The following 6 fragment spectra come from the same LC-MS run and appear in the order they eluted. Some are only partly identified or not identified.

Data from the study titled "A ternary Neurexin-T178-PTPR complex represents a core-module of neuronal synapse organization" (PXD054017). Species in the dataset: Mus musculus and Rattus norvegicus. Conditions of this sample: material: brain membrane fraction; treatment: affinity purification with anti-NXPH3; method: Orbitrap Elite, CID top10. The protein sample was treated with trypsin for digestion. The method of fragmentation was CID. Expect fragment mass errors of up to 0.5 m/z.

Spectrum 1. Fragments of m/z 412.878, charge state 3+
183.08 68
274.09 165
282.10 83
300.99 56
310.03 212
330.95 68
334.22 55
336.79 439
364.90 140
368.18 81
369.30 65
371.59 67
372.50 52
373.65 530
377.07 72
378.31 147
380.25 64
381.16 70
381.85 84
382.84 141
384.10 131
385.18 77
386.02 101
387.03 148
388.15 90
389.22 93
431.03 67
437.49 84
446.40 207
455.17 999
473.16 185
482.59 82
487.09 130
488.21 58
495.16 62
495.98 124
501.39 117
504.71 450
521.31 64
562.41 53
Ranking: {"EVVYKN[+0.9840]NDVR": 0.75, "EVVYKNN[+0.9840]DVR": 0.15}
Neutral mass: 1235.612 Da
Fragment assignments (first sequence): 274.09 -> y2; 336.79 -> y8 3+; 368.18 -> b6 2+; 373.65 -> y6 2+; 389.22 -> y3; 455.17 -> y7 2+; 473.16 -> b4-H2O or b8-H2O 2+; 482.59 -> b8 2+; 504.71 -> y8 2+

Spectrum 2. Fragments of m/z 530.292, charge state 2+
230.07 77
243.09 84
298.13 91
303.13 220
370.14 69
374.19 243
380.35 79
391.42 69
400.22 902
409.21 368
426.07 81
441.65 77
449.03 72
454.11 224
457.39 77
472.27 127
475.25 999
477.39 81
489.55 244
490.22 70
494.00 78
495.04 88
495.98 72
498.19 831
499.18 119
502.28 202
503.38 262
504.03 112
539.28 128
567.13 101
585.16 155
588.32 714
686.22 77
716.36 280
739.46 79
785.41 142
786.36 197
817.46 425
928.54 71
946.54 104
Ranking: {"IT[+27.9949]TQITAGAR": 0.65, "[+27.9949]-ITTQITAGAR": 0.25}
Neutral mass: 1058.569 Da
Fragment assignments (first sequence): 243.09 -> b2; 303.13 -> y3; 374.19 -> y4; 400.22 -> y8-H2O 2+; 409.21 -> y8 2+; 454.11 -> b4-H2O; 472.27 -> b4; 475.25 -> y5; 585.16 -> b5; 588.32 -> y6; 686.22 -> b6; 716.36 -> y7; 739.46 -> b7-H2O; 817.46 -> y8; 928.54 -> y9-H2O; 946.54 -> y9

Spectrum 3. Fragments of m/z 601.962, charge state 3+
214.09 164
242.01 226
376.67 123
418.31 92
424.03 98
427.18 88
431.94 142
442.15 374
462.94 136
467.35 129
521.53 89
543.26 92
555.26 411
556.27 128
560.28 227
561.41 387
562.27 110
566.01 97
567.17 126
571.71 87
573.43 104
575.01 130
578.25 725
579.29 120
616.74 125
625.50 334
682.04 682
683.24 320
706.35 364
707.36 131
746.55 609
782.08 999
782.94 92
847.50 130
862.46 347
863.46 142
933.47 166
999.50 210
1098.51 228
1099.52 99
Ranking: unidentified
Neutral mass: 1802.864 Da

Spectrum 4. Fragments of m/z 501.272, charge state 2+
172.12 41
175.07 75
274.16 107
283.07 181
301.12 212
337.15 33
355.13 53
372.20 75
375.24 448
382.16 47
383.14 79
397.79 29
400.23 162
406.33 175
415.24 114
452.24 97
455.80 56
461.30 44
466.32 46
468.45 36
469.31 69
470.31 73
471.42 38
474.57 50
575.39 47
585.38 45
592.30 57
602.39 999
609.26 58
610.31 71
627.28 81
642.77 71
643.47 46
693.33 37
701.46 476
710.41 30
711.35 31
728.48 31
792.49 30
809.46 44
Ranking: {"N[+0.9840]GQVNLTVR": 0.95}
Chemical formula: C41H72N14O15 | Cleavages seen: 6 of 8 | Neutral mass: 1000.529 Da
Fragment assignments: 175.07 -> y1; 274.16 -> y2; 283.07 -> b3-H2O; 301.12 -> b3; 372.20 -> a4; 375.24 -> y3; 382.16 -> b4-H2O; 383.14 -> b4-NH3; 400.23 -> b4; 406.33 -> y7-H2O 2+; 415.24 -> y7 2+; 470.31 -> y4-H2O; 585.38 -> y5-NH3; 602.39 -> y5; 609.26 -> b6-H2O; 610.31 -> b6-NH3; 627.28 -> b6; 701.46 -> y6; 710.41 -> b7-H2O; 711.35 -> b7-NH3; 728.48 -> b7; 809.46 -> b8-H2O

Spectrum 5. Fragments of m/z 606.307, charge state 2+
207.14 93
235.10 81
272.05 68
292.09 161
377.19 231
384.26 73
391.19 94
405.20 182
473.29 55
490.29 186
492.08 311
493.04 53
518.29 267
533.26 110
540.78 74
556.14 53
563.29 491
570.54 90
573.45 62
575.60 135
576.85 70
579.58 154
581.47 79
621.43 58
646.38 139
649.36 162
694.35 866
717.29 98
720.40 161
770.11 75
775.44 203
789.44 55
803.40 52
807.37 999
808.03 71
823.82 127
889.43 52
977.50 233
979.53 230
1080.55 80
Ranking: {"AYGILMATTS[+27.9949]R": 0.60, "AYGILMATT[+27.9949]SR": 0.30}
Neutral mass: 1210.599 Da
Fragment assignments (first sequence): 207.14 -> a2; 235.10 -> b2; 272.05 -> y2-H2O; 292.09 -> b3; 377.19 -> a4; 391.19 -> y3; 405.20 -> b4; 490.29 -> a5; 492.08 -> y4; 493.04 -> y4 M+1; 518.29 -> b5; 563.29 -> y5; 621.43 -> a6; 649.36 -> b6; 694.35 -> y6; 720.40 -> b7; 789.44 -> y7-H2O; 803.40 -> b8-H2O; 807.37 -> y7; 977.50 -> y9

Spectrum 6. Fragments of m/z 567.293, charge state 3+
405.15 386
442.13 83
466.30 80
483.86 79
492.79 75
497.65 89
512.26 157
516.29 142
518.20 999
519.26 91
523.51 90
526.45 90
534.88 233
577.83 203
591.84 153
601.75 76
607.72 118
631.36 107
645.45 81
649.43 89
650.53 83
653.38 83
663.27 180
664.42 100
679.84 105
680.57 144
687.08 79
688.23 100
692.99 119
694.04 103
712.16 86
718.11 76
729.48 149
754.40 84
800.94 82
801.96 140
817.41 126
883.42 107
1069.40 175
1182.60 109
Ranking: {"LEFHNIET[+27.9949]GIITER": 0.90}
Chemical formula: C75H118N20O25 | Cleavages seen: 6 of 13 | Neutral mass: 1698.857 Da
Fragment assignments: 405.15 -> y3; 442.13 -> b7 2+; 497.65 -> b8-H2O 2+; 518.20 -> y4; 519.26 -> y4 M+1; 526.45 -> b9-H2O 2+; 591.84 -> b10 2+; 631.36 -> y5; 688.23 -> y6; 729.48 -> y12 2+; 754.40 -> b6 or b13-H2O 2+; 817.41 -> y7; 883.42 -> b7; 1069.40 -> b9; 1182.60 -> b10